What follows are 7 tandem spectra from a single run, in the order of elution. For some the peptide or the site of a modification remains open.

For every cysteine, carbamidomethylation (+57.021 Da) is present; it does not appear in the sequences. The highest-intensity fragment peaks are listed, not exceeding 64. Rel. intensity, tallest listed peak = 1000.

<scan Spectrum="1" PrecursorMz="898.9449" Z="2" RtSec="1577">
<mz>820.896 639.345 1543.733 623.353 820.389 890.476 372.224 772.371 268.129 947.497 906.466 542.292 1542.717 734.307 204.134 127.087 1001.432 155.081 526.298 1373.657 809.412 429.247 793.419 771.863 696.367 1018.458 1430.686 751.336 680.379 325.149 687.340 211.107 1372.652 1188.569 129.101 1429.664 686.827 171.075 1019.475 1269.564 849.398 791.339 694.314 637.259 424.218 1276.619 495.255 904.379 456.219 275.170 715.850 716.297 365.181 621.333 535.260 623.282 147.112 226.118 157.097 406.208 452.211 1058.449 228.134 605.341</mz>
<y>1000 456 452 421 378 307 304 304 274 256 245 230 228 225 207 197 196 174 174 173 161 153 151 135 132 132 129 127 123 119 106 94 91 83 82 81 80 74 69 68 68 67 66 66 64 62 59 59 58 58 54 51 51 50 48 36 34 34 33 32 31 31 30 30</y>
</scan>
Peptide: VGPP(ox)GPSGNAGPPGPP(ox)GPAGK, 65%; VGPP(ox)GPSGNAGPP(ox)GPPGPAGK, 5%; something else, 30%
Identified fragments for the first candidate:
820.896,y19++
639.345,y7
1543.733,y18
890.476,y10
372.224,y4
772.371,y18++
268.129,int(GPP(ox))
947.497,y11
542.292,y6
204.134,y2
127.087,int(GP-CO)
155.081,int(GP)
1373.657,y16
429.247,y5
793.419,y9
696.367,y8
1430.686,y17
325.149,int(GPP(ox)G)
687.340,y16++
211.107,int(PP(ox))
129.101,a2
171.075,int(P(ox)G)
424.218,b5
1276.619,y15
275.170,y3
715.850,y17++
365.181,int(PP(ox)GP)
147.112,y1
226.118,int(AGP)
157.097,b2
406.208,b5-H2O
452.211,int(PP(ox)GPS)

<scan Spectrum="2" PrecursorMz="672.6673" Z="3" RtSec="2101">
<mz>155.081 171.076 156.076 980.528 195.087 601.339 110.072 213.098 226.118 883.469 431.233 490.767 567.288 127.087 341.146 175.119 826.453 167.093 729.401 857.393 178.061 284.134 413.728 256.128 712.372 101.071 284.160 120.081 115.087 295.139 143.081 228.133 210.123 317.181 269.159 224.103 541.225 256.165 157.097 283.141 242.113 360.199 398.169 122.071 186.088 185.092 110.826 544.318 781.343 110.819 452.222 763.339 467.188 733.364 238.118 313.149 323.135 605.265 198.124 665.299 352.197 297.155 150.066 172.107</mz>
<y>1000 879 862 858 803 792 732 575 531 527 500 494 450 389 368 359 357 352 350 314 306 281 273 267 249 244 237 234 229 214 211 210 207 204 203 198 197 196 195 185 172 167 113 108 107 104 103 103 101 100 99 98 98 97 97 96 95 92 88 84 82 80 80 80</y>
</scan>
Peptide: SPGADGPAGAPGTPGPQGIAGQR, 99%
Mods: none; Calculated monoisotopic mass: 2014.9821 Da
Identified fragments:
980.528,y10
601.339,y6
226.118,int(PGA)
883.469,y9
431.233,y4
490.767,y10++
341.146,int(PGAD)
175.119,y1
826.453,y8
729.401,y7
413.728,y8++
256.128,int(PGT)
712.372,y7-NH3
101.071,imm(Q)
295.139,b4-H2O
224.103,b3-H2O
157.097,a2
283.141,int(GPQ)
242.113,b3
360.199,y3
398.169,int(PGADG)
185.092,b2
544.318,y5
781.343,b10
763.339,b10-H2O
467.188,b6-H2O
238.118,int(PGT-H2O)
313.149,b4
297.155,int(PAGA)

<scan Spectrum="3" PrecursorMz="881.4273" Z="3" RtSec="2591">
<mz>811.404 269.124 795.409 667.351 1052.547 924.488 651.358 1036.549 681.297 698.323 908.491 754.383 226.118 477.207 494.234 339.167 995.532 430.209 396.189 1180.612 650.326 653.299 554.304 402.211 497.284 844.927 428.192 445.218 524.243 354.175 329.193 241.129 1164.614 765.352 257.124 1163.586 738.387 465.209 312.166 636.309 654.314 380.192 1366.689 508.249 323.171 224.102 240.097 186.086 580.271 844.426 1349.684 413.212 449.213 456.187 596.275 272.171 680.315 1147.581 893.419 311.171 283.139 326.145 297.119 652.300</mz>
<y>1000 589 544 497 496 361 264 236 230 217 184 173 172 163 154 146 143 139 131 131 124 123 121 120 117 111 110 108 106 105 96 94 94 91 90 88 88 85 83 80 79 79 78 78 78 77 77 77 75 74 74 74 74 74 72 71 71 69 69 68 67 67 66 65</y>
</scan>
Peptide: GFPGNPGAP(ox)GSPGPAGQQGAIGSP(ox)GPAGPR, 35%; something else, 65%
Identified fragments:
811.404,y9
269.124,int(PGN)
667.351,y7
1052.547,y12
924.488,y10
681.297,b8-NH3
698.323,b8
754.383,y8
226.118,int(PGA)
494.234,int(PGNPGA)
339.167,int(PGAP(ox))
995.532,y11
396.189,int(PGAP(ox)G)
1180.612,y13
650.326,y7-NH3
554.304,y6
497.284,y5
844.927,y19++ iso1
354.175,int(PAGQ)
329.193,y3
257.124,int(QQ)
1163.586,y13-NH3
312.166,y3-NH3
380.192,int(PGPAG)
508.249,int(PGPAGQ)
323.171,int(PGPA)
186.086,int(GQ)
844.426,y19++
456.187,b5-NH3
272.171,y2
680.315,b8-H2O
283.139,int(GPAG)
326.145,int(GNPG)

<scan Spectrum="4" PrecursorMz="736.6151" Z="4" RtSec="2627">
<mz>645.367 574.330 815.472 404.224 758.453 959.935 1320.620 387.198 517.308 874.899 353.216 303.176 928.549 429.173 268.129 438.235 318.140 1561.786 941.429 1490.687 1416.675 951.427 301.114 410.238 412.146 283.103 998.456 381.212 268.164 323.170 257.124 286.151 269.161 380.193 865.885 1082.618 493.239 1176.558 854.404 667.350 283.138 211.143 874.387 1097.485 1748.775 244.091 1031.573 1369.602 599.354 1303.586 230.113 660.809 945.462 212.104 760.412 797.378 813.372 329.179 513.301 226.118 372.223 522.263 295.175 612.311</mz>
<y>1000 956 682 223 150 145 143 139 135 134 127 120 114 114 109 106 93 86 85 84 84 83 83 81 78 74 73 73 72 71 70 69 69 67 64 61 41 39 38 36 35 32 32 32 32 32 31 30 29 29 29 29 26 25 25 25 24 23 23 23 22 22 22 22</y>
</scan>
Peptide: GDAGQP(ox)GEKGSP(ox)GAQGPPGAP(ox)GPLGIAGITGAR, 15%; GDAGQP(ox)GEKGSPGAQGPP(ox)GAP(ox)GPLGIAGITGAR, 10%; GDAGQPGEKGSP(ox)GAQGPP(ox)GAP(ox)GPLGIAGITGAR, 10%; something else, 65%
Identified fragments for the first candidate:
645.367,y7
574.330,y6
815.472,y9
404.224,y4
758.453,y8
959.935,b22++
387.198,y4-NH3
517.308,y5
874.899,b20++
303.176,y3
928.549,y10
429.173,b5
268.129,int(P(ox)GP)
438.235,int(P(ox)GPLG)
951.427,b22-NH3++
301.114,b4
412.146,b5-NH3
283.103,b4-H2O
381.212,int(P(ox)GPL)
268.164,int(GPL)
323.170,int(PPGA)
257.124,int(AGQ)
286.151,y3-NH3
380.193,int(QGPP)
865.885,b20-H2O++
1082.618,y12
493.239,int(PPGAP(ox)G)
1176.558,b27-H2O++
283.138,int(QGP)
211.143,int(PL)
1748.775,b20
244.091,b3
1369.602,b15
230.113,int(TGA)
212.104,int(TGA-H2O)
329.179,int(GITG)
513.301,y11++
226.118,int(PGA)

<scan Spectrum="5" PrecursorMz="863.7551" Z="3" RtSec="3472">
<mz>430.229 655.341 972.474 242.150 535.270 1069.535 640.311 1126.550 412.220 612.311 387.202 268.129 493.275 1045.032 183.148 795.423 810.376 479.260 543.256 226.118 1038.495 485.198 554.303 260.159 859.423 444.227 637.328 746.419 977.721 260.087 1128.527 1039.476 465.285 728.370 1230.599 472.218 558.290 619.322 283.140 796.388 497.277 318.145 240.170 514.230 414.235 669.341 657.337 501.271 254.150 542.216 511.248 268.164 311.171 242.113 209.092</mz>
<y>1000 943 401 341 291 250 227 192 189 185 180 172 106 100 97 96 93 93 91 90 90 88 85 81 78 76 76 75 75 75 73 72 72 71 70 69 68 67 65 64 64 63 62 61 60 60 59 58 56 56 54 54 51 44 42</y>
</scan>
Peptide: GSDGSVGPVGPAGPIGSAGPP(ox)GFPGAP(ox)GP(ox)K, 40%; something else, 60%
Identified fragments:
430.229,y4
655.341,y7
972.474,y10
242.150,y2-H2O
535.270,y11++
1069.535,y11
1126.550,y12
412.220,y4-H2O
268.129,int(GPP(ox))
493.275,int(PAGPIG)
479.260,int(PVGPAG)
543.256,int(P(ox)GFPGA)
226.118,int(GPA)
1038.495,b13
485.198,b6-H2O
260.159,y2
859.423,y9
260.087,b3
1230.599,b15-H2O
472.218,int(P(ox)GFPG)
558.290,y6
283.140,int(GPAG)
796.388,y18-NH3++
318.145,int(P(ox)GF)
501.271,y5
254.150,int(VGP)
542.216,b7-H2O
268.164,int(GPI)
311.171,int(GPVG)
242.113,int(GAP(ox))

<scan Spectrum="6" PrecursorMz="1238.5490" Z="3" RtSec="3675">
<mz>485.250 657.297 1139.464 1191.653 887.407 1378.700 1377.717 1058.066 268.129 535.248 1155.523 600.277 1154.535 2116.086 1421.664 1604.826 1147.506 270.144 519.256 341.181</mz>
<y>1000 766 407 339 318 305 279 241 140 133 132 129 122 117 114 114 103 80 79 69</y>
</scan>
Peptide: GPQGHQGPAGPP(ox)GP(ox)PGP(ox)PGPPGVSGGGYDFGYDGDFYR, 5%; GPQGHQGPAGP(ox)PGPP(ox)GP(ox)PGPPGVSGGGYDFGYDGDFYR, 5%; GPQGHQGPAGP(ox)PGP(ox)PGPP(ox)GPPGVSGGGYDFGYDGDFYR, 5%; GPQGHQGPAGP(ox)PGP(ox)PGPPGPP(ox)GVSGGGYDFGYDGDFYR, 5%; something else, 80%
Identified fragments for the first candidate:
485.250,y3
657.297,y5
1139.464,y9
887.407,b10
268.129,int(GPP(ox))
535.248,int(PP(ox)GP(ox)PG)
600.277,y4
1154.535,b13
1421.664,b16
519.256,int(PGP(ox)PGP)
341.181,int(PGVS)

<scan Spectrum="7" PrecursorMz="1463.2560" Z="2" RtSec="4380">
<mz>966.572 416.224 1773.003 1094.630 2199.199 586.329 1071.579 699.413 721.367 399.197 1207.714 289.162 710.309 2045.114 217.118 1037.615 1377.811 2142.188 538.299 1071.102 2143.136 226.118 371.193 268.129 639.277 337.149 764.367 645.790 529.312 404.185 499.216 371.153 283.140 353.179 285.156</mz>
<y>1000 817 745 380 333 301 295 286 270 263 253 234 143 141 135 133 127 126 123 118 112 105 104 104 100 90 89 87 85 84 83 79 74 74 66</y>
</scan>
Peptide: GPSGEAGTAGPP(ox)GTP(ox)GPQGLLGAPGILGLPGSR, 35%; something else, 65%
Identified fragments:
966.572,y10
416.224,y4
1773.003,y19
1094.630,y12
586.329,y6
699.413,y7
399.197,y4-NH3
1207.714,y13
710.309,b9-H2O
1037.615,y11
1377.811,y15
226.118,int(PQ)
268.129,int(GPP(ox))
639.277,b8-H2O
529.312,y5
499.216,b6
371.153,int(PSGE)
283.140,int(GPQ)

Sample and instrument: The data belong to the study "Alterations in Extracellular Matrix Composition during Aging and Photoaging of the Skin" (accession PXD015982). organism=Homo sapiens. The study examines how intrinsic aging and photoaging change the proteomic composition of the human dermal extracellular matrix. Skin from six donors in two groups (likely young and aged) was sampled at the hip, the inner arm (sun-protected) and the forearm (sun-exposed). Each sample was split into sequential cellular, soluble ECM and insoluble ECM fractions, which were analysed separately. Proteins were digested with trypsin. The instrument in this experiment was LTQ Orbitrap Velos.